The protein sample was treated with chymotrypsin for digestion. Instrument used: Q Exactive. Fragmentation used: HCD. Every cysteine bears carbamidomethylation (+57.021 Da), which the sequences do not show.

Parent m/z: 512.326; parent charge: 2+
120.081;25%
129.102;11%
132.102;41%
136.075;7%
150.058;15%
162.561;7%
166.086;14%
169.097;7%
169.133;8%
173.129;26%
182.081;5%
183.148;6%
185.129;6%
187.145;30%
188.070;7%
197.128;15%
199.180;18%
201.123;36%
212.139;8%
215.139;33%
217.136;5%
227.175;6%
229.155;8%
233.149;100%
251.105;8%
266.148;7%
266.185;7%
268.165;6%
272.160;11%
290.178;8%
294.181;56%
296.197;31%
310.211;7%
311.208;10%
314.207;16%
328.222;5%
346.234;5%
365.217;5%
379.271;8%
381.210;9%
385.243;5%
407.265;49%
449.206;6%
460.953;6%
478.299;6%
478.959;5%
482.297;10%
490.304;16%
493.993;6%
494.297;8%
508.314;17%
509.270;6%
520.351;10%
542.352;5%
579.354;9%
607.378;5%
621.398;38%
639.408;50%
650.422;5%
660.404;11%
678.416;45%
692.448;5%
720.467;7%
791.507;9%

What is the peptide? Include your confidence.
ISLAPPVLTL
Match probability: 99%
Other possibilities: none in contention

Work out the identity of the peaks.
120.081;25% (n/a)
129.102;11% (n/a)
132.102;41% (y1)
136.075;7% (n/a)
150.058;15% (n/a)
162.561;7% (n/a)
166.086;14% (n/a)
169.097;7% (int. AP)
169.133;8% (int. PV-28)
173.129;26% (a2)
182.081;5% (n/a)
183.148;6% (n/a)
185.129;6% (int. LA)
187.145;30% (n/a)
188.070;7% (n/a)
197.128;15% (int. PV)
199.180;18% (n/a)
201.123;36% (b2)
212.139;8% (n/a)
215.139;33% (y2-18)
217.136;5% (n/a)
227.175;6% (n/a)
229.155;8% (n/a)
233.149;100% (y2)
251.105;8% (n/a)
266.148;7% (int. APP)
266.185;7% (n/a)
268.165;6% (n/a)
272.160;11% (int. SLA)
290.178;8% (n/a)
294.181;56% (int. PPV)
296.197;31% (b3-18)
310.211;7% (int. PVL)
311.208;10% (n/a)
314.207;16% (b3)
328.222;5% (y3-18)
346.234;5% (y3)
365.217;5% (int. APPV)
379.271;8% (n/a)
381.210;9% (n/a)
385.243;5% (b4)
407.265;49% (int. PPVL)
449.206;6% (n/a)
460.953;6% (n/a)
478.299;6% (n/a)
478.959;5% (n/a)
482.297;10% (b5)
490.304;16% (n/a)
493.993;6% (n/a)
494.297;8% (n/a)
508.314;17% (int. PPVLT)
509.270;6% (n/a)
520.351;10% (n/a)
542.352;5% (y5)
579.354;9% (b6)
607.378;5% (n/a)
621.398;38% (y6-18)
639.408;50% (y6)
650.422;5% (a7)
660.404;11% (b7-18)
678.416;45% (b7)
692.448;5% (n/a)
720.467;7% (n/a)
791.507;9% (b8)

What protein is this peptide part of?
Ubiquitin carboxyl-terminal hydrolase 16 (USP16, Q9Y5T5), residues 686 to 695.

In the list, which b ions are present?
b2, b3, b4, b5, b6, b7 and b8.

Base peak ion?
mz=233.149; ion=y2; description=the last 2 residues (TL), charge 1+

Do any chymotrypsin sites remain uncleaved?
Missed cleavages: 2; C-terminal to L3 and L8.